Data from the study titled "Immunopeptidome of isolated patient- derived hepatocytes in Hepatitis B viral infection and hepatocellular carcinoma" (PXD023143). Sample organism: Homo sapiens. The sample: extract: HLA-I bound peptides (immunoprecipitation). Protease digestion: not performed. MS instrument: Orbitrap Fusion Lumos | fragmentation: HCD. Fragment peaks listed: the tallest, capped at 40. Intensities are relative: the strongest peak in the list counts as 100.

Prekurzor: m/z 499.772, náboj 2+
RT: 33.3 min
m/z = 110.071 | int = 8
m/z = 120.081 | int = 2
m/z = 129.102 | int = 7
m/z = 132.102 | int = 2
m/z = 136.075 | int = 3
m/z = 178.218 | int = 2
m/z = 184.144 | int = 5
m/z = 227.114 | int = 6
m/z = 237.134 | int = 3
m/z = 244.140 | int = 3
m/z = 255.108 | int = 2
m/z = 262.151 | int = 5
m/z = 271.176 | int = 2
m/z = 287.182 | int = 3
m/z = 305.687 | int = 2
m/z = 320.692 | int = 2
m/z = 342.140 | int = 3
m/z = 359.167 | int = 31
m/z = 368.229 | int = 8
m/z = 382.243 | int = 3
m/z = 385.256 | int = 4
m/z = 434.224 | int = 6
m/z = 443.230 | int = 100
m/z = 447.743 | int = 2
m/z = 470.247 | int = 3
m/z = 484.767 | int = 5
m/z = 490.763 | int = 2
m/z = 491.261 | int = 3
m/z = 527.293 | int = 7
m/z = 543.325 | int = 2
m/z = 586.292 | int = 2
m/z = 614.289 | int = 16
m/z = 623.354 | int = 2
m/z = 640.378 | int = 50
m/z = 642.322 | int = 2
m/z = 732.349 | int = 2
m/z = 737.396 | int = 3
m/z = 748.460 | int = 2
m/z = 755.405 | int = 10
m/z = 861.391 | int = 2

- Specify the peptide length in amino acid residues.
  9 residues in total.

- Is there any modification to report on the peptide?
  No modifications to list.

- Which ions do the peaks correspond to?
  132.102 y1 | 227.114 b2-17 | 244.140 b2 | 271.176 y2-17 | 320.692 y6^2 | 342.140 b3-17 | 359.167 b3 | 368.229 y3-17 | 385.256 y3 | 434.224 b8^2 | 447.743 y8-17^2 | 490.763 precursor-18^2 | 491.261 precursor-17^2 | 543.325 y5 | 586.292 a6 | 614.289 b6 | 623.354 y6-17 | 640.378 y6 | 737.396 y7-18 | 755.405 y7

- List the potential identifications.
  SRDPSAPRL
Reliability: near certain

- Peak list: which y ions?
  y1, y3, y5, y6 and y7.